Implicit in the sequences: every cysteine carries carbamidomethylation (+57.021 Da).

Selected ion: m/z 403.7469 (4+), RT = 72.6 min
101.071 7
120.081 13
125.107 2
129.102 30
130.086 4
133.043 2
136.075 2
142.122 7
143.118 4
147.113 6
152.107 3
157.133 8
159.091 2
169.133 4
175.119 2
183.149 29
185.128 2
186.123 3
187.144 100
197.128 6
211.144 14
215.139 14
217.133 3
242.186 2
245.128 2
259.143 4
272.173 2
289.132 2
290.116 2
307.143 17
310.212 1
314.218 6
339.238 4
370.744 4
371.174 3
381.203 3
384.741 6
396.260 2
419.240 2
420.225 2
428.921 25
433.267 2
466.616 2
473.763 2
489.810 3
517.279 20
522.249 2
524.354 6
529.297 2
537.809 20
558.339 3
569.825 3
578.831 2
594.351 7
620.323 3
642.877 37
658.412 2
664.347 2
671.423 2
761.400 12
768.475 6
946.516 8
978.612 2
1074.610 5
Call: LTIPIKGKPFPICK 0.99
PTMs: only the fixed ones | Chemical formula: C77H130N18O17S | Matched intensity: 83% | Backbone bonds with an ion: 11 of 13 | Neutral mass: 1610.958 Da | Order taken from the database: L1-T2, G7-K8
Identified fragments:
- F immonium, 120.081
- y1-H2O, 129.102
- y1-NH3, 130.086
- C(cam) immonium, 133.043
- y1, 147.113
- internal-IP-CO, 183.149
- internal-KG, 186.123
- a2, 187.144
- b2-H2O, 197.128
- internal-IP, 211.144
- b2, 215.139
- internal-PF-CO, 217.133
- internal-IK, 242.186
- internal-PF, 245.128
- y4²⁺, 259.143
- y2-H2O, 289.132
- y2-NH3, 290.116
- y2, 307.143
- b3-H2O, 310.212
- internal-KGK, 314.218
- internal-PIK, 339.238
- internal-PIC, 371.174
- y6²⁺, 381.203
- internal-PIKG, 396.260
- y3, 420.225
- y11³⁺, 428.921
- y12³⁺, 466.616
- y8²⁺, 473.763
- y4, 517.279
- internal-PIKGK, 524.354
- y9-NH3²⁺, 529.297
- y9²⁺, 537.809
- y10²⁺, 594.351
- y11²⁺, 642.877
- y5, 664.347
- y6, 761.400
- y8, 946.516
- y9, 1074.610

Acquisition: Sample organism: Homo sapiens. Cleavage enzyme: trypsin. Dissociation method: HCD.